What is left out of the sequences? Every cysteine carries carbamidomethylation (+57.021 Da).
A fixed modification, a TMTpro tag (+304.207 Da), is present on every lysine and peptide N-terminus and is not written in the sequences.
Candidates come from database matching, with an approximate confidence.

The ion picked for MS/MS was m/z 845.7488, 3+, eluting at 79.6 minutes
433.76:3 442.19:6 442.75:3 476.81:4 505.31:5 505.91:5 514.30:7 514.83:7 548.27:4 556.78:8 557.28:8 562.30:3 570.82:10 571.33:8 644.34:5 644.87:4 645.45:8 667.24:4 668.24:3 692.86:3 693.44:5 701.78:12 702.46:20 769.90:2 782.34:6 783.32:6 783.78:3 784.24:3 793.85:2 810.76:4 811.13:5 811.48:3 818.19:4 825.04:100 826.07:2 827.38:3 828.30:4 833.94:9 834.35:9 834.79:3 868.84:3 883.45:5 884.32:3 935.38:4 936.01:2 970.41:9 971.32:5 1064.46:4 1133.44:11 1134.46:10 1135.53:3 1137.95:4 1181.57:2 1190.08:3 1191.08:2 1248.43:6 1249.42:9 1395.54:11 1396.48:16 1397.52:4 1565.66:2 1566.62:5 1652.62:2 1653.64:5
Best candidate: ILNHTSGIFDYSTDEEFSR
Conf.: 99%
Modified residues: only the fixed ones
Theoretical neutral mass: 2534.2250 Da
Error: -0.2 ppm
Bond coverage: 9 of 18
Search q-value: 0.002
Neutral mass: 2534.225 Da
Peptide ends: one end was not made by the enzyme
Order not shown by the fragments: I1-N3, H4-T5, G7-I8, S12-T13, E15-R19
Interpreted peaks:
433.76 3 unknown
442.19 6 unknown
442.75 3 unknown
476.81 4 unknown
505.31 5 unknown
505.91 5 unknown
514.30 7 unknown
514.83 7 unknown
548.27 4 unknown
556.78 8 unknown
557.28 8 unknown
562.30 3 unknown
570.82 10 b8²⁺
571.33 8 unknown
644.34 5 b9²⁺
644.87 4 unknown
645.45 8 b3
667.24 4 y5
668.24 3 unknown
692.86 3 b10-H2O²⁺
693.44 5 unknown
701.78 12 b10²⁺
702.46 20 unknown
769.90 2 unknown
782.34 6 y6
783.32 6 unknown
783.78 3 unknown
784.24 3 unknown
793.85 2 unknown
810.76 4 unknown
811.13 5 unknown
811.48 3 unknown
818.19 4 unknown
825.04 100 unknown
826.07 2 unknown
827.38 3 unknown
828.30 4 unknown
833.94 9 unknown
834.35 9 unknown
834.79 3 unknown
868.84 3 unknown
883.45 5 unknown
884.32 3 unknown
935.38 4 unknown
936.01 2 unknown
970.41 9 y8
971.32 5 y8 isotope
1064.46 4 unknown
1133.44 11 y9
1134.46 10 y9 isotope
1135.53 3 unknown
1137.95 4 unknown
1181.57 2 unknown
1190.08 3 unknown
1191.08 2 unknown
1248.43 6 y10
1249.42 9 unknown
1395.54 11 y11
1396.48 16 unknown
1397.52 4 unknown
1565.66 2 y13
1566.62 5 unknown
1652.62 2 y14
1653.64 5 unknown

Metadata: Sample source (organism): Streptomyces formicae. Sample conditions: material: whole-cell biomass; medium: SFM agar; time: 5 days growth. The enzyme used for digestion was trypsin. Spectra from Orbitrap Eclipse, fragmentation method CID. The fragment scans are low resolution (about ±0.5 m/z).